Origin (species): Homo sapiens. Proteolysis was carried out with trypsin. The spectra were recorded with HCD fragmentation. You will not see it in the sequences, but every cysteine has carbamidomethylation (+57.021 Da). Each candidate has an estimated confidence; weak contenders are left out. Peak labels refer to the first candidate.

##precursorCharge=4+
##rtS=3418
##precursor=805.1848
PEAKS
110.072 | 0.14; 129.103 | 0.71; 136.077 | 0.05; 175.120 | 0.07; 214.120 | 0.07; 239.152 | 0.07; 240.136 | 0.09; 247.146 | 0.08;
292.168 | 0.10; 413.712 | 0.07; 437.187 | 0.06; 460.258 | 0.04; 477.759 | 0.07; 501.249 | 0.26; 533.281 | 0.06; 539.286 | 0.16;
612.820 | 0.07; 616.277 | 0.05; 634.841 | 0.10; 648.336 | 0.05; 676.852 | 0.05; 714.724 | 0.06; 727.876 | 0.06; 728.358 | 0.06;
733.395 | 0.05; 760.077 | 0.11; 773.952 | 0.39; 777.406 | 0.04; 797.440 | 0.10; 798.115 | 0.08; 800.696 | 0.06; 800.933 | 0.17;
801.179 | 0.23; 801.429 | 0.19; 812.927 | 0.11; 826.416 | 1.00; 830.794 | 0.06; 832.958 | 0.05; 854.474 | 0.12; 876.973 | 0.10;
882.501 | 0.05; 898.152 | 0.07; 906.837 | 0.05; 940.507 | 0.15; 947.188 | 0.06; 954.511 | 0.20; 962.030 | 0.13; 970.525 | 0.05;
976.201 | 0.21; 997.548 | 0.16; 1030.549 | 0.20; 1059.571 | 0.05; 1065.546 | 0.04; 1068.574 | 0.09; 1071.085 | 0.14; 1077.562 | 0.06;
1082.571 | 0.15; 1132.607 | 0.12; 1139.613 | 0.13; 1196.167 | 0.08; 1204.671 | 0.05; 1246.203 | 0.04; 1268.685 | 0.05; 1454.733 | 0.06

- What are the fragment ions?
  imm. H: 110.072
imm. Y: 136.077
y1: 175.120
b2: 292.168
y6²⁺: 413.712
int. SFMA: 437.187
y7²⁺: 477.759
y3: 501.249
y8-NH3²⁺: 533.281
b9²⁺: 539.286
b10²⁺: 612.820
y4: 616.277
y10²⁺: 634.841
b11²⁺: 648.336
b12²⁺: 676.852
y12²⁺: 727.876
b13²⁺: 733.395
y20³⁺: 760.077
y13²⁺: 777.406
b14²⁺: 797.440
b22³⁺: 798.115
p-NH3⁴⁺: 800.933
p-NH3⁴⁺+i: 801.179
p-NH3⁴⁺+2i: 801.429
y14²⁺: 812.927
y6: 826.416
y22³⁺: 830.794
b15²⁺: 832.958
y23³⁺: 854.474
y15²⁺: 876.973
b16²⁺: 882.501
y24³⁺: 898.152
b8: 940.507
y25³⁺: 947.188
y7: 954.511
y17²⁺: 962.030
y18²⁺: 997.548
y27³⁺: 1030.549
b20-H2O²⁺: 1059.571
y8-NH3: 1065.546
b20²⁺: 1068.574
y19²⁺: 1071.085
b9: 1077.562
y8: 1082.571
b21²⁺: 1132.607
y20²⁺: 1139.613
y21²⁺: 1196.167
y10: 1268.685
y12: 1454.733

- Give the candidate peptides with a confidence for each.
  KYSFMAVIHFAGLKAVGESVQKPLDYYR
Probability: 99%
Also possible: none

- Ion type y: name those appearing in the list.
  y1, y3, y4, y6, y7, y8, y10, y12, y13, y14, y15, y17, y18, y19, y20, y21, y22, y23, y24, y25 and y27.

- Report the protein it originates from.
  UDP-glucose 4-epimerase (GALE, Q14376), residues 79 to 106.

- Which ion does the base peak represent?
  The peak at m/z 826.416 is assigned to y6, which represents the last 6 residues (PLDYYR), charge 1+.

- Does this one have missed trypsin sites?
  Missed cleavage count: 2; located after K1 and K14.